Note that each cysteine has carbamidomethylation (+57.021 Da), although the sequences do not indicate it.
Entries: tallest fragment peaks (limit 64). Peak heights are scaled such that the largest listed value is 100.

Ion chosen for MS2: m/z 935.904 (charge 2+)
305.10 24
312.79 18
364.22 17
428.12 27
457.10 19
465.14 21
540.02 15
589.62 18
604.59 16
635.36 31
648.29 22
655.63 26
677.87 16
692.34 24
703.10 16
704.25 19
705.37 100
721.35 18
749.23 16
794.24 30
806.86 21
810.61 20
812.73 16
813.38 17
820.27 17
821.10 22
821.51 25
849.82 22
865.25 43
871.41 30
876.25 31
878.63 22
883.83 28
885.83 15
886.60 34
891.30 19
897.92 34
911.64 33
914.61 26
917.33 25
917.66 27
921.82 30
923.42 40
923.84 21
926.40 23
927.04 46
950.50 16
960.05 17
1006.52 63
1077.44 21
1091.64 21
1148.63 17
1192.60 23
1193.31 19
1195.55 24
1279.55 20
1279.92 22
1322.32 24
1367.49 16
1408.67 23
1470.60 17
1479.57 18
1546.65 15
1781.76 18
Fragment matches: 648.29 (y5) | 705.37 (y6) | 820.27 (y7) | 1006.52 (y9) | 1077.44 (y10) | 1192.60 (y11) | 1279.55 (y12) | 1408.67 (y13) | 1479.57 (y14) | 886.60 (y16^2) | 794.24 (b7) | 865.25 (b8) | 1322.32 (b13) | 917.33 (y8-H2O) | 364.22 (a3) | 927.04 (p-H2O^2)
Likeliest peptide: VEYAESDAADDGVIM[Oxidation]NR
Match probability: 0.99
Modified residues: oxidation on M15
Chemical formula: C76H119N21O32S
Monoisotopic mass: 1869.8051 Da
Matched intensity: 33%
Bonds covered: 11 of 16
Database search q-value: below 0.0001
Order not shown by the fragments: E2-Y3, A9-D10, I14-R17

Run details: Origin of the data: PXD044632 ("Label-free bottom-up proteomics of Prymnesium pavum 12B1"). Source organism: Prymnesium parvum. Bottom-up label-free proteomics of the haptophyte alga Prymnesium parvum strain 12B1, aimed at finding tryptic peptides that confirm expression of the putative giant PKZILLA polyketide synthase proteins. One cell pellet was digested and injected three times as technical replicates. Sample details: strain: 12B1; material: lyophilized cell pellet; extract: tryptic peptides (urea/SDS lysate). The protease here was trypsin. The measurements used Orbitrap Fusion as the mass spectrometer and CID for fragmentation. Fragments were measured at unit resolution, so match them within 0.5 m/z.